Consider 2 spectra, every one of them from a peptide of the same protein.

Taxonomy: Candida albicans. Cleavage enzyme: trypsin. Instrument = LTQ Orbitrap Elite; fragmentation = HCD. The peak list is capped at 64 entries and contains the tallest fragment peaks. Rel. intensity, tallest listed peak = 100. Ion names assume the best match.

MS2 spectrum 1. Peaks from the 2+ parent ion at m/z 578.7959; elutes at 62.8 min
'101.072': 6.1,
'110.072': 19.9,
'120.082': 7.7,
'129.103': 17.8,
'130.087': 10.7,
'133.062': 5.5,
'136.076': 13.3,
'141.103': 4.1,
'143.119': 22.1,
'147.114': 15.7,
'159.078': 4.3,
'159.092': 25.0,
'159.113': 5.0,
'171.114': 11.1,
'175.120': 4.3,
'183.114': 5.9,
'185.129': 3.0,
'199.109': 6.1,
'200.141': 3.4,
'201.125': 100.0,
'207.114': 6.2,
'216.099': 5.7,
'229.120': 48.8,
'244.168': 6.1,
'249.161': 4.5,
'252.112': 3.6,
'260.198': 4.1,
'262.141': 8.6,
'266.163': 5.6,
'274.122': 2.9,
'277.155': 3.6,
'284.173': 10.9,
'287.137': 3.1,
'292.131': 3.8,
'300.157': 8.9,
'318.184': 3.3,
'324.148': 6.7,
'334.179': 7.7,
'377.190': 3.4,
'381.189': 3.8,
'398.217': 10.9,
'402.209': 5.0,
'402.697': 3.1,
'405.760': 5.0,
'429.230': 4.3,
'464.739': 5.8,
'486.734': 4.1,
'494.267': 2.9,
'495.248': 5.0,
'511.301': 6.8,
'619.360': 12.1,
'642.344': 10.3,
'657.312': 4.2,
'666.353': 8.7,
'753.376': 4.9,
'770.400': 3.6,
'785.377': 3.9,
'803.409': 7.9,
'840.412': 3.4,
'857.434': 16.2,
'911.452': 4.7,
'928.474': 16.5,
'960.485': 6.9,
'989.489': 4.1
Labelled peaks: 201.125 -> a2 | 229.120 -> b2 | 110.072 -> imm. H | 129.103 -> y1-H2O | 928.474 -> y8 | 857.434 -> y7 | 147.114 -> y1 | 284.173 -> y2 | 398.217 -> y3 | 130.087 -> y1-NH3 | 642.344 -> y5 | 300.157 -> b3 | 511.301 -> y4 | 101.072 -> imm. Q | 464.739 -> y8++ | 216.099 -> int SQ | 266.163 -> y2-H2O | 753.376 -> y6-NH3 | 911.452 -> y8-NH3 | 159.078 -> int AS | 381.189 -> y3-NH3 | 770.400 -> y6 | 252.112 -> int NH | 377.190 -> y6-NH3++ | 840.412 -> y7-NH3 | 287.137 -> int ASQ | 185.129 -> int LA
Rank 1: DLASQMLNHK (99%)

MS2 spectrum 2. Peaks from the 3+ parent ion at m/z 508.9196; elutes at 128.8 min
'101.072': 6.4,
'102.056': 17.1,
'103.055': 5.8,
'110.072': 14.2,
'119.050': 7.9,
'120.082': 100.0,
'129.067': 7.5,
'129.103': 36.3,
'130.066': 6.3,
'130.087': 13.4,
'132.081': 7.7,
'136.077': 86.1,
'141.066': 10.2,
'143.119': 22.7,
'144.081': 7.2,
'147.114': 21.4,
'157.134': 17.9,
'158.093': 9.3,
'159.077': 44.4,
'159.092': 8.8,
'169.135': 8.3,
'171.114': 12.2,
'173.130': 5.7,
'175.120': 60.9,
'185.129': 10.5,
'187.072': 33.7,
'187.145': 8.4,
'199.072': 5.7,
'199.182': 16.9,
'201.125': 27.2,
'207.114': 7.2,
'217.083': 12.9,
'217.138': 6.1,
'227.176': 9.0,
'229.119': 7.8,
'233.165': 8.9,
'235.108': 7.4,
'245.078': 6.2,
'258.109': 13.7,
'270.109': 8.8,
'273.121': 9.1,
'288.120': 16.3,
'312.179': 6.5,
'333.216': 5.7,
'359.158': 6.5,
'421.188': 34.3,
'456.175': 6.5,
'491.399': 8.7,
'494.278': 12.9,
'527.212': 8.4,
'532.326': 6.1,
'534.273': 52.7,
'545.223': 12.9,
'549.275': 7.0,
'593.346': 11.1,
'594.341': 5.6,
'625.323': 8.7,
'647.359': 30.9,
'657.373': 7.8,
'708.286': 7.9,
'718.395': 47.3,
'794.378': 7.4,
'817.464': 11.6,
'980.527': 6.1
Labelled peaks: 136.077 -> imm. Y | 175.120 -> y1 | 534.273 -> y4 | 718.395 -> y6 | 159.077 -> a2 | 421.188 -> y3 | 187.072 -> b2 | 647.359 -> y5 | 143.119 -> int VA-CO | 157.134 -> int AI-CO | 102.056 -> imm. E | 199.182 -> int IL-CO | 288.120 -> int ASE | 258.109 -> b3 | 545.223 -> b6 | 217.083 -> int SE | 171.114 -> int VA | 817.464 -> y7 | 185.129 -> int AI | 158.093 -> y1-NH3 | 273.121 -> y2-NH3 | 227.176 -> int IL | 270.109 -> int ASE-H2O | 625.323 -> y11-H2O++ | 527.212 -> b6-H2O | 708.286 -> b7 | 235.108 -> int AY | 207.114 -> int AY-CO | 359.158 -> int AASE | 456.175 -> b5-H2O | 980.527 -> y8 | 199.072 -> int SE-H2O
Rank 1: DAASEAYVAILMDR (99%)

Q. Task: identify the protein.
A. Succinate--CoA ligase [ADP-forming] subunit beta, mitochondrial (LSC2, A0A1D8PTB5).

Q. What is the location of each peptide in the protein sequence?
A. DLASQMLNHK (97-106), DAASEAYVAILMDR (129-142).

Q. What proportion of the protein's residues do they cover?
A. The sequence coverage is 24 of 415 residues, equal to 6%.